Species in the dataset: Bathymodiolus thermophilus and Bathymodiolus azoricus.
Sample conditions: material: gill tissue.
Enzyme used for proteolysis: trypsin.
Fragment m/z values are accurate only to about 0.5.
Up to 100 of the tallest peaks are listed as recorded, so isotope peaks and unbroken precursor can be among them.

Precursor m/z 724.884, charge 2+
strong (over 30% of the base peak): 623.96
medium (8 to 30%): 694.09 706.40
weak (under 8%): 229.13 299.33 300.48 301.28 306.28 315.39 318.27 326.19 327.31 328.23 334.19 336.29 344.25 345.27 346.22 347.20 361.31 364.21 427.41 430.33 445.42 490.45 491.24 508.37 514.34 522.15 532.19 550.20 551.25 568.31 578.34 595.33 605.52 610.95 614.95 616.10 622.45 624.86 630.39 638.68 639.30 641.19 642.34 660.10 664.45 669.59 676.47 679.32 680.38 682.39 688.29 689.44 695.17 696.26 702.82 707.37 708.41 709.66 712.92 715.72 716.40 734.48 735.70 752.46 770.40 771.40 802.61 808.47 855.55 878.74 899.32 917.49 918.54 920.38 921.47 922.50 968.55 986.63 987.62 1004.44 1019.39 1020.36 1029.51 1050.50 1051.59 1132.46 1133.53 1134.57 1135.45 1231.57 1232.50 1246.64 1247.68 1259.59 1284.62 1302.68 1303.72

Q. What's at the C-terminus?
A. K, lysine.

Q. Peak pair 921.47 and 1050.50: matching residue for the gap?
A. The two peaks differ by 129.03; this matches glutamate (E), residue mass 129.04.

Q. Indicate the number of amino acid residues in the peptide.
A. Peptide length = 13 residues.

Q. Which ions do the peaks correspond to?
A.
445.42 → y4+
532.19 → y5+
614.95 → y11-H2O++
623.96 → y11++
679.32 → y6+
680.38 → y6+ M+1
770.40 → b7+
771.40 → b7+ M+1
808.47 → y7+
917.49 → b8+
918.54 → b8+ M+1
921.47 → y8+
922.50 → y8+ M+1
1050.50 → y9+
1051.59 → y9+ M+1
1246.64 → y11+
1247.68 → y11+ M+1

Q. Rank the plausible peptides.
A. TTPVELEFSQVAK
Reliability: 0.99

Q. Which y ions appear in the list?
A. y4, y5, y6, y7, y8, y9 and y11.